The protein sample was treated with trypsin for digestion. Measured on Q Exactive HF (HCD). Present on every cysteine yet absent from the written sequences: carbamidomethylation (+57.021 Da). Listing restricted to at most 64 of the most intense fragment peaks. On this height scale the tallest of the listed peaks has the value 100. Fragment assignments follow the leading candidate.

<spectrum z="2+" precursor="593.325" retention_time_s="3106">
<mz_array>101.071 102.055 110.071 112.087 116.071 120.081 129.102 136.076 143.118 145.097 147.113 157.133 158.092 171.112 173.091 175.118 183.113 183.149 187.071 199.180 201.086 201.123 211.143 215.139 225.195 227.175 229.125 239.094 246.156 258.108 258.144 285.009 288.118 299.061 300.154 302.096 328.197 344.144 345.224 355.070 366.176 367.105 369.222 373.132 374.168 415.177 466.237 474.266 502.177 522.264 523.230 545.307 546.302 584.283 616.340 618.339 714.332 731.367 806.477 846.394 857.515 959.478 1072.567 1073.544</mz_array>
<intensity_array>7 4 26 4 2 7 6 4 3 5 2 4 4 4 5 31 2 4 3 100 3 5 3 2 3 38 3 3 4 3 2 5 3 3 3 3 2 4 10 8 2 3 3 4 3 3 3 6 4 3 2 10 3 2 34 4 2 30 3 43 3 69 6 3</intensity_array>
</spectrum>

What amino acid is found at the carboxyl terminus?
Arginine, symbol R.

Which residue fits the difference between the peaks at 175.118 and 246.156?
Here the gap is 71.038, a match for alanine (A) with its residue mass of 71.037.

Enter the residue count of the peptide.
Residue count: 11.

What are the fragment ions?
{"y1": 175.118, "y2": 246.156, "y3": 345.224, "y4": 474.266, "y5": 545.307, "y6": 616.340, "y7": 731.367, "y8": 846.394, "y9": 959.478, "y10": 1072.567, "b2": 227.175, "y1-NH3": 158.092, "y3-NH3": 328.197, "a2": 199.180, "int VA-CO": 143.118, "int VA": 171.112, "int AE-CO": 173.091, "int DA": 187.071, "int AE": 201.086, "int DAA": 258.108, "int AEV": 300.154, "int DDA": 302.096, "int IDD": 344.144, "int DDAA": 373.132, "imm(E)": 102.055, "imm(R-NH3)": 112.087}

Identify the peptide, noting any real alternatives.
#1 IIIDDAAEVAR, probability 99%

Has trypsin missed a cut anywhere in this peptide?
No, none.

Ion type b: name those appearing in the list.
b2.

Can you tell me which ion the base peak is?
m/z 199.180 is a2: the first 2 residues (II), charge 1+, minus CO.